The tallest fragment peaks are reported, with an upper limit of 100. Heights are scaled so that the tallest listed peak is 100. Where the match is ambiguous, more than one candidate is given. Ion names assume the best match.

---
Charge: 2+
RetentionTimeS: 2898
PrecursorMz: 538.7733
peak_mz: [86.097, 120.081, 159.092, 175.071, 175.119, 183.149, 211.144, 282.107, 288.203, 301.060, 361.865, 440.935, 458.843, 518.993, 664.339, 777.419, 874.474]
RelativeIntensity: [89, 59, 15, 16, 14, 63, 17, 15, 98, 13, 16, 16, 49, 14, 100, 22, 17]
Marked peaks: y1 (175.119); y2 (288.203); y5 (664.339); y6 (777.419); y7 (874.474); b3-H2O (282.107); a2 (175.071); int PI-CO (183.149); int PI (211.144); L/I immonium (86.097); F immonium (120.081)
Plausible peptides:
1. DSPINFDIR [very strong]
PTMs: none
Elemental formula: C47H73N13O16
Calculated mass: 1075.5298 Da
Precursor mass error: +2.1 ppm
Intensity explained: 81%
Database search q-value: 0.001
Stretches of unproven order: D1-S2, N5-D7

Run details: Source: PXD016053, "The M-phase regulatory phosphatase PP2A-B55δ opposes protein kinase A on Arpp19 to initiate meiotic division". This sample is of Xenopus laevis origin. Proteolysis was carried out with trypsin. Spectrometer: Q Exactive Plus.